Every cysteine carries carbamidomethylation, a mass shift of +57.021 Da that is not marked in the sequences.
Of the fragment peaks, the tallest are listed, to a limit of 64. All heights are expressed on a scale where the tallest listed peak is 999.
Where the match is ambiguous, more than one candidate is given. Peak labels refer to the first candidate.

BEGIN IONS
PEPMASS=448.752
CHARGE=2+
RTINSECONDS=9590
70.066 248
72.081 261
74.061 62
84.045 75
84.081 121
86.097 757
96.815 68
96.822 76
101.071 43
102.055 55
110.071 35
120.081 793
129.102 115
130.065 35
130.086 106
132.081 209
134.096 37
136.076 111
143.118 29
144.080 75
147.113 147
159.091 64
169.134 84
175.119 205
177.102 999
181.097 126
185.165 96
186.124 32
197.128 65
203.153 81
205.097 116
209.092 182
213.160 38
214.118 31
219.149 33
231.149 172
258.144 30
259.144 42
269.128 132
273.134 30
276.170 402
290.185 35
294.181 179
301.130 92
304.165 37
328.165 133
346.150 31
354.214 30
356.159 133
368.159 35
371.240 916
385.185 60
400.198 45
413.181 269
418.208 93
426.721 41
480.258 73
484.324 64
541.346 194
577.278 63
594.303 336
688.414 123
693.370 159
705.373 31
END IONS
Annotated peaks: 175.119: y1 +R; 371.240: y3 +PV; 484.324: y4 +L; 541.346: y5 +G; 688.414: y6 +F; 209.092: b2 +[-17.0265]-QP; 356.159: b3 +F; 413.181: b4 +G; 354.214: y3-NH3; 84.045: a1; 181.097: a2; 328.165: a3; 385.185: a4; 169.134: int(PV-CO); 177.102: int(FG-CO); 197.128: int(PV); 205.097: int(FG); 70.066: imm. P; 72.081: imm. V; 86.097: imm. L/I; 101.071: imm. Q; 120.081: imm. F
Peptide call: [-17.0265]-QPFGLPVR
Est. probability: 0.99
Modified residues: cyclisation to pyroglutamate on the N-terminus
Calculated monoisotopic mass: 895.4916 Da
Share of listed intensity explained: 61%
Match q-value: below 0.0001
Observed mass: 895.489 Da
Stretches of unproven order: Q1-P2, P6-V7

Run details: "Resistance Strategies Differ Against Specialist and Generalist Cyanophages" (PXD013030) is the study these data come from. Experimental condition: organism: Synechococcus; treatment: cyanophage infection. Proteins were proteolysed with trypsin. The fragmentation method was HCD, and the measurements were made on Q Exactive.